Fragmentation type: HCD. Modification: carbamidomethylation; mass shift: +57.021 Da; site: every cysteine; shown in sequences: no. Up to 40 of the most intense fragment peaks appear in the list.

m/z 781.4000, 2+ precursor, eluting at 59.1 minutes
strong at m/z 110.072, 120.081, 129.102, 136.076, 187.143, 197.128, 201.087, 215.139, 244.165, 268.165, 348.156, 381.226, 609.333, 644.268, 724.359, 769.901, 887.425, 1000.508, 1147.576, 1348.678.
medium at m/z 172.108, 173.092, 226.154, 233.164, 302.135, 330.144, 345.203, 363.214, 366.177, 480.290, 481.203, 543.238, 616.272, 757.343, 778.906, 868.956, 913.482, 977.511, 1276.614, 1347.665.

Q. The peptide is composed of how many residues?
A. It has 13 residues.

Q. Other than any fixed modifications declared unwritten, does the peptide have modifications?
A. The answer is no.

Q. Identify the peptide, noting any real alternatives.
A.
  LTAEFLYDEVHPK: 0.99

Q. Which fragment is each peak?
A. 110.072 imm H; 120.081 imm F; 129.102 y1-H2O; 136.076 imm Y; 173.092 internal-TA; 187.143 a2; 197.128 b2-H2O; 201.087 internal-AE; 215.139 b2; 226.154 y2-H2O; 244.165 y2; 268.165 b3-H2O; 302.135 internal-TAE; 330.144 internal-AEF-H2O; 348.156 internal-AEF; 363.214 y3-H2O; 366.177 internal-EVH; 381.226 y3; 480.290 y4; 481.203 internal-DEVH; 609.333 y5; 724.359 y6; 887.425 y7; 1000.508 y8; 1147.576 y9; 1276.614 y10; 1347.665 y11; 1348.678 y11 isotope

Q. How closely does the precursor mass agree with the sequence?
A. Taking 781.3985 as the calculated m/z, the error equals +1.9 ppm.

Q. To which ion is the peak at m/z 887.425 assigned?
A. At m/z 887.425 the ion is y7, which denotes the last 7 residues (YDEVHPK), charge 1+.

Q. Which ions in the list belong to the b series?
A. b2.